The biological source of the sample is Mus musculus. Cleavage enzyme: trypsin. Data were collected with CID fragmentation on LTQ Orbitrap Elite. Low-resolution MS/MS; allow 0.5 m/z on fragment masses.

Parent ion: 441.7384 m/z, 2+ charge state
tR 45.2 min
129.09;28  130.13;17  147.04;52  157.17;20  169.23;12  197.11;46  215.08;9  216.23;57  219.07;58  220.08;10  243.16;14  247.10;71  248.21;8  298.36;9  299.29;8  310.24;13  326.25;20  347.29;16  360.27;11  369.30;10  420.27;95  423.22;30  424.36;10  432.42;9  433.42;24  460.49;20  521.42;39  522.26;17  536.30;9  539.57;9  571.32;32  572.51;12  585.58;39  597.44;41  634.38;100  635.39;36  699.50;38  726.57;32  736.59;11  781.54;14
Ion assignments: {"a1 or y1-H2O": 129.09, "y1": 147.04, "b1": 157.17, "y3": 347.29, "b3": 423.22, "b3 13C": 424.36, "y4": 460.49, "b4": 536.30, "y5": 597.44, "y6": 726.57, "b6": 736.59}
Leading candidate: [+43.0058]-LEHLAEK 85% / none of these 15%
PTMs: carbamylation on the N-terminus; Elemental formula: C38H63N11O13; Backbone bonds with an ion: 5 of 6; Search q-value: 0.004; Precursor neutral mass: 881.462 Da